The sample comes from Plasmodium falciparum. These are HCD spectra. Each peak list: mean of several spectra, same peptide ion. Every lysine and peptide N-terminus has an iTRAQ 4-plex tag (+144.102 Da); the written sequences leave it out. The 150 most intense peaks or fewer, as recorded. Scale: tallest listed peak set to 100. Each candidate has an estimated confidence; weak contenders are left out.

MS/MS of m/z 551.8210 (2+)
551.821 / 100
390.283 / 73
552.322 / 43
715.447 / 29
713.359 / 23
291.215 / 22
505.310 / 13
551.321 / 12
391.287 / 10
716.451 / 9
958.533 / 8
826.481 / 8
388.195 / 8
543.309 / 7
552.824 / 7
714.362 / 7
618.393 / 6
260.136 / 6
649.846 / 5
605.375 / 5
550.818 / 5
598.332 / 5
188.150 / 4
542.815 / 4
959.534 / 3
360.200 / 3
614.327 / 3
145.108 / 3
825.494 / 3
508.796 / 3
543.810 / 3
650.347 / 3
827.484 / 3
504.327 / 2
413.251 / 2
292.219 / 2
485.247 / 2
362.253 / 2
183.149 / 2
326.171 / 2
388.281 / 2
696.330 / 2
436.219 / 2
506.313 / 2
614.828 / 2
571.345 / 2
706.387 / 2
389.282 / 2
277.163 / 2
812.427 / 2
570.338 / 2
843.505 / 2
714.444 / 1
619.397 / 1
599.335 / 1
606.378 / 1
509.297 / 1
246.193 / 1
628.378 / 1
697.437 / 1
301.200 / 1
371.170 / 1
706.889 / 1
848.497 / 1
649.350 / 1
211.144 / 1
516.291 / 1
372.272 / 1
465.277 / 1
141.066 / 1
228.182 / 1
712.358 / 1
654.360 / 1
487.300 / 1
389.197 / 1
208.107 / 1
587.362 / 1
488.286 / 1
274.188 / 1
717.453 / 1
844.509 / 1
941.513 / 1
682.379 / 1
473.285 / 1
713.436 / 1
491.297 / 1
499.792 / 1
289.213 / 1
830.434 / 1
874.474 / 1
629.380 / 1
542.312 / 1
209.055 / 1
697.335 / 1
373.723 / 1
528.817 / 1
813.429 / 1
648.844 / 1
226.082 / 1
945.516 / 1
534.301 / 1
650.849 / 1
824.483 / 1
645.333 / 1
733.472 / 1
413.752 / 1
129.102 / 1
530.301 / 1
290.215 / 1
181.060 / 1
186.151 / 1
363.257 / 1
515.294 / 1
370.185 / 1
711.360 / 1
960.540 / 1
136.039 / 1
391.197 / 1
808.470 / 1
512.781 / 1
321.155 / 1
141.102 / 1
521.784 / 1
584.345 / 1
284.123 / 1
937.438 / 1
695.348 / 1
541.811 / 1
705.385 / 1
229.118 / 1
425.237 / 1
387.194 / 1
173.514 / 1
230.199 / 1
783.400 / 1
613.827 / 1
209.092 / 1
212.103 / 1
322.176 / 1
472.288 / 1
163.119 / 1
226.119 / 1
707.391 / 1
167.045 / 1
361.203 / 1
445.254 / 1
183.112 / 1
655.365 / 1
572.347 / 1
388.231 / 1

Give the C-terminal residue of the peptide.
That is lysine (K).

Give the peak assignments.
291.215 (y1) | 390.283 (y2) | 505.310 (y3) | 618.393 (y4) | 715.447 (y5) | 843.505 (y6) | 260.136 (b1) | 388.195 (b2) | 485.247 (b3) | 598.332 (b4) | 713.359 (b5) | 812.427 (b6) | 274.188 (y1-NH3) | 372.272 (y2-H2O) | 487.300 (y3-H2O) | 488.286 (y3-NH3) | 697.437 (y5-H2O) | 825.494 (y6-H2O) | 826.481 (y6-NH3) | 413.251 (y6-H2O++) | 370.185 (b2-H2O) | 371.170 (b2-NH3) | 695.348 (b5-H2O) | 696.330 (b5-NH3) | 360.200 (a2) | 570.338 (a4) | 542.815 (prec-H2O++) | 543.309 (prec-NH3++) | 551.821 (prec++) | 183.149 (internal PI-CO) | 211.144 (internal PI) | 226.119 (internal QP) | 229.118 (internal ID) | 326.171 (internal PID) | 425.237 (internal PIDV) | 145.108 (cleaved tag) | 292.219 (y1 isotope) | 361.203 (a2 isotope) | 389.197 (b2 isotope) | 391.287 (y2 isotope) | 413.752 (y6-H2O++ isotope) | 506.313 (y3 isotope) | 543.810 (prec-NH3++ isotope) | 552.322 (prec++ isotope) | 552.824 (prec++ 2nd isotope) | 599.335 (b4 isotope) | 619.397 (y4 isotope) | 697.335 (b5-NH3 isotope) | 714.362 (b5 isotope) | 716.451 (y5 isotope) | 717.453 (y5 2nd isotope) | 813.429 (b6 isotope) | 827.484 (y6-NH3 isotope) | 844.509 (y6 isotope)

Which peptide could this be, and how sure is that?
DQPIDVK (99%)

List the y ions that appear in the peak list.
y1, y2, y3, y4, y5 and y6.